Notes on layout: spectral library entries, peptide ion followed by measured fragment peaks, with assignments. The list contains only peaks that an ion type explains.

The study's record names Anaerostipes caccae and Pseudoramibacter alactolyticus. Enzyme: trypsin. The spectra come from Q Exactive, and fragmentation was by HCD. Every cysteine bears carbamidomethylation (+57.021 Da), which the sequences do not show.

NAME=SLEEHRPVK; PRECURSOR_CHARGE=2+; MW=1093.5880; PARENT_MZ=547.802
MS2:
894.471 (43) (y7); 765.430 (36) (y6); 636.392 (39) (y5); 447.741 (17) (y7^2+); 201.124 (34) (b2); 173.128 (100) (a2); 147.113 (16) (y1); 129.103 (30) (y1-H2O); 86.097 (20) (imm. L/I); 84.081 (18) (imm. K-NH3)
//
Certainty: confident

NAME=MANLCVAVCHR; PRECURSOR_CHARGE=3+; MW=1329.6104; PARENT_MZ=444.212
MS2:
901.412 (37) (y7); 741.385 (45) (y6); 642.316 (97) (y5); 571.278 (47) (y4); 472.207 (44) (y3); 451.209 (13) (y7^2+); 430.211 (8) (b4); 402.216 (8) (a4); 388.166 (10) (internal NLC); 317.128 (16) (b3)
312.177 (14) (y2); 299.172 (16) (internal ANL); 274.121 (7) (internal LC); 260.107 (7) (internal CV); 232.112 (15) (internal CV-CO); 228.134 (12) (internal NL); 203.085 (19) (b2); 200.139 (33) (internal NL-CO); 186.087 (38) (internal AN); 175.119 (34) (y1)
175.090 (46) (a2); 158.092 (28) (y1-NH3); 133.043 (25) (imm. C(cam)); 110.071 (37) (imm. H); 104.053 (100) (imm. M)
//
Certainty: confident

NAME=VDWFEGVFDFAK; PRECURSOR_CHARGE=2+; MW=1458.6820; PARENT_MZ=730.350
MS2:
1059.516 (32) (y9); 912.447 (35) (y8); 783.404 (32) (y7); 627.308 (16) (y5); 480.246 (9) (y4); 401.182 (10) (b3); 365.217 (10) (y3); 215.102 (14) (b2); 201.124 (10) (y2-NH3); 187.108 (9) (a2)
159.092 (100) (imm. W); 147.113 (9) (y1); 129.102 (37) (y1-H2O); 120.081 (30) (imm. F); 102.055 (13) (imm. E)
//
Certainty: confident